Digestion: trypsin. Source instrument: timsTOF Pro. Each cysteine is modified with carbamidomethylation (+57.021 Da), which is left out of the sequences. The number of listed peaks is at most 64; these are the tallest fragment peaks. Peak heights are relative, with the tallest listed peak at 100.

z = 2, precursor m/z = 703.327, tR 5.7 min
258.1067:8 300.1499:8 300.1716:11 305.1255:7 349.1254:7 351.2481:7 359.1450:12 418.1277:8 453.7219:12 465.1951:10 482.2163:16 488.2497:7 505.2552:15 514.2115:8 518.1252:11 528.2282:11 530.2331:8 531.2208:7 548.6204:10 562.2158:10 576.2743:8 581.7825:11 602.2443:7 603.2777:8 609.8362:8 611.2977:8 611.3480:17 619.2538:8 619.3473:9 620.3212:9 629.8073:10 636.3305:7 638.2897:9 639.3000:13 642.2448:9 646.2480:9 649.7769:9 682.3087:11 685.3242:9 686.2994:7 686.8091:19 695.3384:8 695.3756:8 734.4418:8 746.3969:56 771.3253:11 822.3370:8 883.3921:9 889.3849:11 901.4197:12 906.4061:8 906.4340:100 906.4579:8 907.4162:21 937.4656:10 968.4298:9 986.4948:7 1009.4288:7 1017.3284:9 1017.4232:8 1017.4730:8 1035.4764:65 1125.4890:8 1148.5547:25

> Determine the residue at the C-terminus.
Lysine [K].

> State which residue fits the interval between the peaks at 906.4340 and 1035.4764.
The difference is 129.0424, which corresponds to glutamate (E), residue mass 129.0426.

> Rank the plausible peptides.
EQLECQLQTEK - high

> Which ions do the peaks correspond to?
b2 258.1067 | y7++ 453.7219 | b4-H2O 482.2163 | y4 505.2552 | internal-CQLQ 530.2331 | internal-QLEC 531.2208 | y10-H2O++ 629.8073 | b5-H2O 642.2448 | y6 746.3969 | b7-H2O 883.3921 | b7 901.4197 | y7 906.4340 | y8-H2O 1017.4730 | y8 1035.4764 | y9 1148.5547

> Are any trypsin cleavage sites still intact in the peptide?
No.

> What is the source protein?
Tax1-binding protein 1 homolog (Tax1bp1, Q3UKC1), residues 267 to 277.

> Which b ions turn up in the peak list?
b2 and b7.

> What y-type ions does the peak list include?
y4, y6, y7, y8 and y9.